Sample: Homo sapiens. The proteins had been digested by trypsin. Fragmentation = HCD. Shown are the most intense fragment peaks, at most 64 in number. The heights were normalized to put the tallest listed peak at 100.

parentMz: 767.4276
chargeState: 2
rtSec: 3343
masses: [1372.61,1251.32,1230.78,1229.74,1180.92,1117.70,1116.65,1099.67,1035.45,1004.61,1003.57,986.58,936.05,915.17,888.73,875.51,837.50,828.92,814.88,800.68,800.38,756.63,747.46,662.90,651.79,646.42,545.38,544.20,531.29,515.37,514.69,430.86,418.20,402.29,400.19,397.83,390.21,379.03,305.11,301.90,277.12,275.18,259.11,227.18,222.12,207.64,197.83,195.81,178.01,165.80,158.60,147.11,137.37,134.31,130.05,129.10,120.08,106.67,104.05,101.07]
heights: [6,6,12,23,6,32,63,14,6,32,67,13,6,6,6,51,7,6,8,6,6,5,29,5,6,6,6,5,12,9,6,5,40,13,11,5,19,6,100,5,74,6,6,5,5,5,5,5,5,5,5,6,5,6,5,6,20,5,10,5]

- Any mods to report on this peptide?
  Yes. Modification(s): acetylation on the N-terminus.

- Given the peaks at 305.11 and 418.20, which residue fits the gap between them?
  Between the peaks lies a gap of 113.09, matching leucine or isoleucine (L/I), for which the residue mass is 113.08.

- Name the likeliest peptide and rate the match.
  [Acetyl]-DFLLQQTMLRVK [very strong, 99%]

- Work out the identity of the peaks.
  - 147.11: y1
- 402.29: y3
- 515.37: y4
- 646.42: y5
- 747.46: y6
- 875.51: y7
- 1003.57: y8
- 1116.65: y9
- 1229.74: y10
- 305.11: b2
- 418.20: b3
- 531.29: b4
- 129.10: y1-H2O
- 400.19: b3-H2O
- 130.05: a1
- 277.12: a2
- 390.21: a3
- 227.18: internal LL
- 101.07: imm. Q
- 104.05: imm. M
- 120.08: imm. F

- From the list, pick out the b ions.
  b2, b3 and b4.

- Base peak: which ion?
  m/z 305.11, ion b2, the first 2 residues (DF), charge 1+.

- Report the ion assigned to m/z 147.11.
  That peak, m/z 147.11, is y1: the last residue (K), charge 1+.

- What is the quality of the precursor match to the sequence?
  With a calculated m/z of 767.4265, the error comes to +1.4 ppm.